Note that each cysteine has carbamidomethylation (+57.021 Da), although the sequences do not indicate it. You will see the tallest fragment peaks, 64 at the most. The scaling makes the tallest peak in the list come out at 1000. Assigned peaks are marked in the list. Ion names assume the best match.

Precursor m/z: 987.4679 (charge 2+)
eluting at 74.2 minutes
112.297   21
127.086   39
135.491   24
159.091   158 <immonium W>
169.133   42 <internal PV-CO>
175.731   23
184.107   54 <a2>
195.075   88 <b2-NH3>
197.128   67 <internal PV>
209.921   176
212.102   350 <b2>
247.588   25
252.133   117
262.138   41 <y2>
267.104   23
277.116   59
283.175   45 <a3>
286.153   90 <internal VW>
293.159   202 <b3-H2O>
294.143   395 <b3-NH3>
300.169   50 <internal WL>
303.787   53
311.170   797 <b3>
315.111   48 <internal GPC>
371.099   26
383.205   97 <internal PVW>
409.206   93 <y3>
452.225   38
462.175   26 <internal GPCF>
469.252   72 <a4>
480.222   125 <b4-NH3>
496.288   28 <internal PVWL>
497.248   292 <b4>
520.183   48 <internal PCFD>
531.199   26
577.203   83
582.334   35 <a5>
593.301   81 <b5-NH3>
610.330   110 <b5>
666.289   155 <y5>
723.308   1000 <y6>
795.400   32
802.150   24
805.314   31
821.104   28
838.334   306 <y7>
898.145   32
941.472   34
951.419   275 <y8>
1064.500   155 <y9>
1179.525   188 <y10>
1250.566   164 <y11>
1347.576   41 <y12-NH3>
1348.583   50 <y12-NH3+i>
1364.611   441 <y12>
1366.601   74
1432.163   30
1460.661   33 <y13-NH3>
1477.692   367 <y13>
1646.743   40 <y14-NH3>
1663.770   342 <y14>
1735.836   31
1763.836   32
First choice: NPVWLNADILDGPCFDK, very likely
Modified residues: only the fixed ones
Chemical formula: C89H132N22O27S
Calculated monoisotopic mass: 1972.9353 Da
Precursor mass error: -7.1 ppm
Bonds covered: 13 of 16
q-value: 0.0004
From protein: Protein FAM151A-like (LOC116290934, A0A6P8HDZ8)
Location: 139-155
Precursor neutral mass: 1972.921 Da

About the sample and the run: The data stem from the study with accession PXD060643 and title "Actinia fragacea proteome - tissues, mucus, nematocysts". In terms of species, the sample is from Actinia fragacea. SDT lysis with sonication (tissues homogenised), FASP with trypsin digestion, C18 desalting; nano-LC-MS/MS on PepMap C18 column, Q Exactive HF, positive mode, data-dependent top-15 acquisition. Sample details: extract: SDT buffer protein extract, trypsin digest. The protein sample was treated with trypsin for digestion. The fragmentation method was HCD, and the measurements were made on Q Exactive HF.